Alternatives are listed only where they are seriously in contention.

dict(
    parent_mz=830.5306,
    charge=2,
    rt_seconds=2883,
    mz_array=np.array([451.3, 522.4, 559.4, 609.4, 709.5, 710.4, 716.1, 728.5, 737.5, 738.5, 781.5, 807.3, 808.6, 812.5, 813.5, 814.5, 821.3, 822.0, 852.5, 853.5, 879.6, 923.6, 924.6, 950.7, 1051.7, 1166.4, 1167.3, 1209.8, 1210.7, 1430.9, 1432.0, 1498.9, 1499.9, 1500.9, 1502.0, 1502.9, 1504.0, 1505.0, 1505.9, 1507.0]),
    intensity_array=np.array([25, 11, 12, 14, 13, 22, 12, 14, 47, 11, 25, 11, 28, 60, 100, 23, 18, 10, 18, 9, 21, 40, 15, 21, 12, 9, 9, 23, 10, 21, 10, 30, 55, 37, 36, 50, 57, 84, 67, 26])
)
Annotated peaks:
y1	451.3
y2	522.4
y3	609.4
a1	709.5
y4	710.4
b1	737.5
b1+i	738.5
y5	781.5
b2	808.6
y6	852.5
y6+i	853.5
b3	879.6
y7	923.6
y7+i	924.6
b4	950.7
b5	1051.7
b7	1209.8
b7+i	1210.7
Hits:
1) [TMTpro]-K[TMTpro]AAATSAK[TMTpro] - 99%
Mods: a TMTpro tag on the N-terminus, a TMTpro tag on K1 and a TMTpro tag on K8; Formula: C55[13C]21H133N13[15N]6O20; Calculated mass: 1659.0501 Da; Error: -2.1 ppm; Share of listed intensity explained: 33%; Backbone bonds with an ion: 7 of 7; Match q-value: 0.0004; Precursor neutral mass: 1659.047 Da

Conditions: Organism: Homo sapiens. The protease here was trypsin. Fragmentation: CID. Expect fragment mass errors of up to 0.5 m/z.